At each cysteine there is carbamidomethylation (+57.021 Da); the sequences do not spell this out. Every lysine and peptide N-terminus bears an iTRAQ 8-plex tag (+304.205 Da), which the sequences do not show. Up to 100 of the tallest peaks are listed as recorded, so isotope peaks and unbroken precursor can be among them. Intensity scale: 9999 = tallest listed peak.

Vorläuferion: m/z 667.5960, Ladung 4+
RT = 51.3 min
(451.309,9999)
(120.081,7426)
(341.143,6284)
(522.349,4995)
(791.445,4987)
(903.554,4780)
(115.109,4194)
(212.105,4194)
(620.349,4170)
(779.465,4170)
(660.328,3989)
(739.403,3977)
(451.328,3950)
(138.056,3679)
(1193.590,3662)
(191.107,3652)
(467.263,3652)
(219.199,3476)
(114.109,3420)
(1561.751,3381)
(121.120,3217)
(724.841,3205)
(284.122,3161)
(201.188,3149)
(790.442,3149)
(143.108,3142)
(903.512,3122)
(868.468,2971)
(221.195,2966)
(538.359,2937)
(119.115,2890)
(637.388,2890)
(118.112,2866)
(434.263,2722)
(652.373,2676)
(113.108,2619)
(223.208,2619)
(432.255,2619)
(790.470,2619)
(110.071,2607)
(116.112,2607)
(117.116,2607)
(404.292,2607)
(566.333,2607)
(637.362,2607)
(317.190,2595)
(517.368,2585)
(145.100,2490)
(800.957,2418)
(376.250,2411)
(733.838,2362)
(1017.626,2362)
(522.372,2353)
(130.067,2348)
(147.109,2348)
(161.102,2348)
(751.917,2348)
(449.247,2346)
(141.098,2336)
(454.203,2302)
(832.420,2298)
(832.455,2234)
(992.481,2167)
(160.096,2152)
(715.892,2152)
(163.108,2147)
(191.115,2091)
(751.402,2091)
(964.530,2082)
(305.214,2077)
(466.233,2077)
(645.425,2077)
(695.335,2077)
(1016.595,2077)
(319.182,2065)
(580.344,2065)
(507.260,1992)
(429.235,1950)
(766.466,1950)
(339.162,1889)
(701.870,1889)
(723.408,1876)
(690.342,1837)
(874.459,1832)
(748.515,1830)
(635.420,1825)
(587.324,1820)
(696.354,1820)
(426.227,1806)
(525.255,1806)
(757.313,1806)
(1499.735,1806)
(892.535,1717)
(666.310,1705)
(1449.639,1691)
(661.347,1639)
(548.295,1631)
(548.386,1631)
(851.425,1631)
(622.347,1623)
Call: ENFHVFDWSIPNELLAK, 0.99
PTMs: only the fixed ones
Calculated mass: 2666.4318 Da
Explained intensity: 27%
Neutral mass: 2666.355 Da
Peak assignments: 110.071 is H immonium | 113.108 is reporter | 114.109 is reporter | 115.109 is reporter | 116.112 is reporter | 117.116 is reporter | 118.112 is reporter | 119.115 is reporter | 121.120 is reporter | 305.214 is whole tag | 434.263 is b1 | 451.309 is y1 | 466.233 is b5 2+ | 522.349 is y2 | 548.295 is b2 | 635.420 is y3 | 690.342 is b8 2+ | 695.335 is b3 | 724.841 is b9-H2O 2+ | 733.838 is b9 2+ | 748.515 is y4 | 832.420 is b4 | 1193.590 is b7 | 1449.639 is b9-NH3 | 1561.751 is b10-H2O

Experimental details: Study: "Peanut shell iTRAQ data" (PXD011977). Sample organism: Arachis hypogaea. Digested with trypsin. Mass spectrometer used: TripleTOF 5600.